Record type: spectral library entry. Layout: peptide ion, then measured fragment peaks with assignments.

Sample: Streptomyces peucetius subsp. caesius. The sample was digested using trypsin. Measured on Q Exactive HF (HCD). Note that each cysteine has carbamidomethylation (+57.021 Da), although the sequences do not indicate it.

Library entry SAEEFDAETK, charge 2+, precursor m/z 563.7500
84.045	13	imm. E-H2O
84.081	7	imm. K-NH3
87.056	7	?
100.495	3	?
102.055	20	imm. E
120.081	18	imm. F
129.102	12	y1-H2O
130.051	3	?
130.087	4	y1-NH3
131.073	3	?
131.082	100	a2
136.845	3	?
147.113	11	y1
155.081	4	?
159.076	59	b2
173.092	6	int AE-CO
175.119	4	?
195.077	4	?
201.087	15	int AE
213.087	7	?
230.151	4	y2-H2O
241.082	9	int EE-H2O
242.117	3	?
242.148	3	?
248.161	32	y2
253.977	3	?
259.092	12	int EE
263.103	6	int FD
288.118	13	b3
301.495	6	?
301.531	5	?
316.115	3	int DAE
334.139	3	int FDA
342.138	3	?
355.670	4	y6^2
359.193	10	y3-H2O
374.136	5	?
377.203	6	y3
392.918	3	?
417.167	4	b4
445.168	4	?
448.239	24	y4
503.176	6	?
574.215	4	?
643.322	3	?
707.100	3	?
710.335	35	y6
821.365	4	y7-H2O
839.375	16	y7
950.422	4	y8-H2O
968.435	12	y8
969.417	4	?
Confidence: firm, 99%

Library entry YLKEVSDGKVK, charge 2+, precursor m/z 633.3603
102.055	5	imm. E
110.072	5	?
129.103	100	y1-H2O
130.086	9	y1-NH3
133.061	7	?
136.076	43	imm. Y
141.102	2	?
147.113	16	y1
158.093	5	?
159.076	3	?
175.119	9	?
183.150	3	?
186.087	3	?
186.124	9	int GK
202.082	3	?
213.124	2	?
215.138	4	?
229.120	2	int EV
230.077	5	?
239.114	2	?
240.134	6	int KE-H2O
242.186	6	int LK
243.111	3	?
246.182	11	y2
249.160	43	a2
258.144	3	int KE
277.155	7	b2
285.192	3	int GKV
290.145	6	?
301.498	4	?
301.531	4	?
357.213	3	int KEV
370.168	3	?
388.183	3	int SDGK
431.297	14	y4
486.278	4	y9-H2O^2
486.772	7	y9-NH3^2
487.254	5	?
495.286	19	y9^2
516.281	5	b4-H2O
521.885	2	?
534.296	12	b4
535.291	3	?
550.411	2	?
551.822	4	y10^2
559.279	4	?
586.318	4	?
603.290	2	?
624.339	3	?
626.295	2	?
697.352	3	?
715.365	6	?
732.430	19	y7
733.424	6	?
744.385	4	?
766.339	2	?
784.370	3	?
785.352	3	?
825.449	4	?
843.457	12	y8-H2O
861.469	33	y8
989.562	22	y9
1020.539	4	b9
1262.463	2	?
Confidence: firm, 99%